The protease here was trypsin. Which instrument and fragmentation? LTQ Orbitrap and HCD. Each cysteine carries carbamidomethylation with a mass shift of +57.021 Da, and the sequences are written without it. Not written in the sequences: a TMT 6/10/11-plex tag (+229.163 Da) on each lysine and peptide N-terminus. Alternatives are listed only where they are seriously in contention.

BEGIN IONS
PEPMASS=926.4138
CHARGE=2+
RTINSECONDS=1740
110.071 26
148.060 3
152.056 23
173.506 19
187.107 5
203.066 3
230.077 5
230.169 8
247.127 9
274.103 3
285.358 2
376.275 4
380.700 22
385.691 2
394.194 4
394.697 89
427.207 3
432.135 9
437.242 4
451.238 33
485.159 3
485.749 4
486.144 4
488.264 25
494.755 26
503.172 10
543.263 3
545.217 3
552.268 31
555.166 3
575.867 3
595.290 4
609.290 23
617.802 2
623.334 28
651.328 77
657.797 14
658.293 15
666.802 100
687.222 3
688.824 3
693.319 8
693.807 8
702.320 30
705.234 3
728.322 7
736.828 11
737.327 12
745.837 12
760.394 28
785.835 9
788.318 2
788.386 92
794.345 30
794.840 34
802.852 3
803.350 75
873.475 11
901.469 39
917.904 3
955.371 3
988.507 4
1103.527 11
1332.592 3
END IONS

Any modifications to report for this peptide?
No, none.

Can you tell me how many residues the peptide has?
Length: 15 residues.

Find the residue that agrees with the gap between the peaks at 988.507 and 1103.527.
A gap of 115.020 fits aspartate (D), residue mass 115.027.

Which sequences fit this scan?
1) GSNYHLSDNDASDVE 0.99

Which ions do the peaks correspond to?
110.071 (H immonium) | 148.060 (y1) | 203.066 (internal-SD) | 230.077 (internal-DN) | 230.169 (cleaved tag) | 247.127 (y2) | 274.103 (internal-DAS) | 432.135 (internal-SDND) | 485.749 (b7-H2O 2+) | 488.264 (b3) | 494.755 (b7 2+) | 543.263 (b8-H2O 2+) | 552.268 (b8 2+) | 609.290 (b9 2+) | 623.334 (a4) | 651.328 (b4) | 657.797 (b10-H2O 2+) | 658.293 (b10-NH3 2+) | 666.802 (b10 2+) | 693.319 (b11-H2O 2+) | 693.807 (b11-NH3 2+) | 702.320 (b11 2+) | 736.828 (b12-H2O 2+) | 737.327 (b12-NH3 2+) | 745.837 (b12 2+) | 760.394 (a5) | 788.386 (b5) | 794.345 (b13-H2O 2+) | 794.840 (b13-NH3 2+) | 803.350 (b13 2+) | 873.475 (a6) | 901.469 (b6) | 917.904 (p-NH3 2+) | 988.507 (b7) | 1103.527 (b8) | 1332.592 (b10)

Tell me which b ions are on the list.
b3, b4, b5, b6, b7, b8, b9, b10, b11, b12 and b13.

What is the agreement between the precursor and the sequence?
m/z calculated: 926.4134. Resulting error: +0.5 ppm.

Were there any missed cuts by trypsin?
None were missed.

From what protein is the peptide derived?
Proton myo-inositol cotransporter (SLC2A13, Q96QE2), residues 634 to 648.